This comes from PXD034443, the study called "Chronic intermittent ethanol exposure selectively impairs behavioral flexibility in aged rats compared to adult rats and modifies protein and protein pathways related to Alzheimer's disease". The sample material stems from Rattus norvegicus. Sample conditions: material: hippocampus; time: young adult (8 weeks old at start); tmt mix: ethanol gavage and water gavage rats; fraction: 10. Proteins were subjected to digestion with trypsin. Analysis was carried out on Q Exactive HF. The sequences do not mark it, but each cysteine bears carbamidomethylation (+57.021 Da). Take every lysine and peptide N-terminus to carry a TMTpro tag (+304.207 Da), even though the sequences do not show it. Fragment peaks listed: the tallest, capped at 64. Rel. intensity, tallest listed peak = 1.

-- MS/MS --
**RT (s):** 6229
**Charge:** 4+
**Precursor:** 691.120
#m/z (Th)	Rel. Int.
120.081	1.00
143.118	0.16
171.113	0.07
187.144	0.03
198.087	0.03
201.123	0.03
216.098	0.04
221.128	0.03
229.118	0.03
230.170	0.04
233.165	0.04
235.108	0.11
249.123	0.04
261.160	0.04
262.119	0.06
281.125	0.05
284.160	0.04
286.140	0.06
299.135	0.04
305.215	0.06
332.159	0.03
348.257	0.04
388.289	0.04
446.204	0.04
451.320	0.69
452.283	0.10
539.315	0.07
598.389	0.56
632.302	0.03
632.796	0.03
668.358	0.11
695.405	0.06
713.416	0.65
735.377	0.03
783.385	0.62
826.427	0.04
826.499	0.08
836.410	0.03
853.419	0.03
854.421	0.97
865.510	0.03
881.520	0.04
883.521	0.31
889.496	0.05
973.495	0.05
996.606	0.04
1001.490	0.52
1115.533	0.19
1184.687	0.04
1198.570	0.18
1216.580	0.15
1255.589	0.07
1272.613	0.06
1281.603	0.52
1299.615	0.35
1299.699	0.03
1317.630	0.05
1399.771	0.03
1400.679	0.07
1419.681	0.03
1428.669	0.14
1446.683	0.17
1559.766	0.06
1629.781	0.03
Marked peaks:
451.32	y1 +K
598.39	y2 +F
713.42	y3 +D
826.50	y4 +I
883.52	y5 +G
996.61	y6 +I
1184.69	y8 +ST
452.28	b1 +F
539.32	b2 +S
668.36	b3 +E
783.39	b4 +D
854.42	b5 +A
1001.49	b6 +F
1115.53	b7 +N
1216.58	b8 +T
1317.63	b9 +T
695.41	y3-H2O
865.51	y5-H2O
836.41	b5-H2O
1198.57	b8-H2O
1299.62	b9-H2O
1446.68	b10-H2O
1559.77	b11-H2O
826.43	a5
973.50	a6
143.12	int. IG-CO
171.11	int. IG
198.09	int. NT-H2O
201.12	int. IS
216.10	int. NT
221.13	int. TF-CO
229.12	int. ID
233.17	int. FI-CO
249.12	int. TF
261.16	int. FI
262.12	int. FN
286.14	int. GID
120.08	Imm-F
305.22	tag ion
Suggested sequence: FSEDAFNTTFISTIGIDFK (confidence 99%)
Mods: only the fixed ones | Chemical formula: C116[13C]14H195N23[15N]4O38 | Theoretical neutral mass: 2760.4507 Da | Matched intensity: 83% | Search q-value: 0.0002 | From protein: Ras-related protein Rab-8B (Rab8b, P70550) | Position in protein: 28-46 | Species: Rattus norvegicus | Stretches of unproven order: F10-I11, S12-T13